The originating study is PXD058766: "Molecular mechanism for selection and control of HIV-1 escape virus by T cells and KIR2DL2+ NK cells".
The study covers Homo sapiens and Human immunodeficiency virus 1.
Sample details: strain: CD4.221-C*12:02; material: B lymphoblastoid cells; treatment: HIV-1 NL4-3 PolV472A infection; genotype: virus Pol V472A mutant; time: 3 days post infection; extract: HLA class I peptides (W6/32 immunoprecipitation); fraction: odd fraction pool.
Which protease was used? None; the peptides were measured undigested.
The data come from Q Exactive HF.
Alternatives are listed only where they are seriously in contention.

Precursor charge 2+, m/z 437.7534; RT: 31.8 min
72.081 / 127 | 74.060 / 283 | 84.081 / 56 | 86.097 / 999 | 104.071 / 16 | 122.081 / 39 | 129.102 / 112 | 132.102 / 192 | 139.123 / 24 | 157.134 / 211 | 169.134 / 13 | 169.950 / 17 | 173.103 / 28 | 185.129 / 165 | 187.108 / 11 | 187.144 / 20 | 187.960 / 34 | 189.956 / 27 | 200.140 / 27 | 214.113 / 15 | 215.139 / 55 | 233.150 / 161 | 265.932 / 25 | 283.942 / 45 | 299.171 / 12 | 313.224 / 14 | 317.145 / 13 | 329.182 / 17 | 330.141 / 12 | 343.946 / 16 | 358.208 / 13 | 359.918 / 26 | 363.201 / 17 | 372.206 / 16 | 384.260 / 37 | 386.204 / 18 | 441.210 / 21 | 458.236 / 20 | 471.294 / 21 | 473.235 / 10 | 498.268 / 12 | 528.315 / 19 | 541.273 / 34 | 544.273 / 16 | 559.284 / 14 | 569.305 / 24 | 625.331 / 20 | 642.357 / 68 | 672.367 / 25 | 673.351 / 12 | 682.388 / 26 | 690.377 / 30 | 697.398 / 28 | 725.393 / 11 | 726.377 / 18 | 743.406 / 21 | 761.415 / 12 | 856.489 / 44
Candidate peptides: {"LAKASGNTL": "secure, 99%"}
Error: +0.3 ppm | Intensity explained: 75% | Species: Homo sapiens | Measured neutral mass: 873.492 Da | Residues the ladder does not order: none
Fragment annotation:
132.102  y1
233.150  y2
690.377  y7
761.415  y8
185.129  b2
313.224  b3
384.260  b4
471.294  b5
528.315  b6
642.357  b7
743.406  b8
372.206  b8++
215.139  y2-H2O
329.182  y3-H2O
386.204  y4-H2O
473.235  y5-H2O
544.273  y6-H2O
672.367  y7-H2O
673.351  y7-NH3
625.331  b7-NH3
725.393  b8-H2O
726.377  b8-NH3
363.201  b8-H2O++
157.134  a2
200.140  int. AK
330.141  int. ASGN
358.208  int. AKAS
74.060  T immonium
84.081  K-NH3 immonium
86.097  L/I immonium